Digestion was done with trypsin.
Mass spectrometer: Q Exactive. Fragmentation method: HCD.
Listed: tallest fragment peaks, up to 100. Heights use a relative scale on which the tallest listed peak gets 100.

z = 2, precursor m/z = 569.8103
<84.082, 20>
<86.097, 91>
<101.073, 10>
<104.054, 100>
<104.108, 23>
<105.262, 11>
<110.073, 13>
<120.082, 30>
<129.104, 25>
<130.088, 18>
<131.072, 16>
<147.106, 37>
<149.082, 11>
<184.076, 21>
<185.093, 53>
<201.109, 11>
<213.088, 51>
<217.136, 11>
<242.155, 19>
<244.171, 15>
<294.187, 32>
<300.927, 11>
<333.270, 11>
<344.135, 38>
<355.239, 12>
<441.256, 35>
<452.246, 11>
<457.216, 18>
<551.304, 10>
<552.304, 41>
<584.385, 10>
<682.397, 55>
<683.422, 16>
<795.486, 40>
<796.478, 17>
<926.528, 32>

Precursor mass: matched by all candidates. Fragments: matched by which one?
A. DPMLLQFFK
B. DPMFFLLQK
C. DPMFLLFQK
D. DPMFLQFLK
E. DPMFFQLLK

A: DPMLLQFFK.

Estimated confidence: very strong, 99%
Marked peaks:
84.082,imm(K-NH3)
86.097,imm(L/I)
101.073,imm(Q)
104.054,imm(M)
120.082,imm(F)
129.104,y1-H2O
130.088,y1-NH3
185.093,a2
213.088,b2
242.155,internal-LQ
294.187,y2
344.135,b3
355.239,internal-LLQ
441.256,y3
457.216,b4
551.304,y4-H2O
682.397,y5
795.486,y6
926.528,y7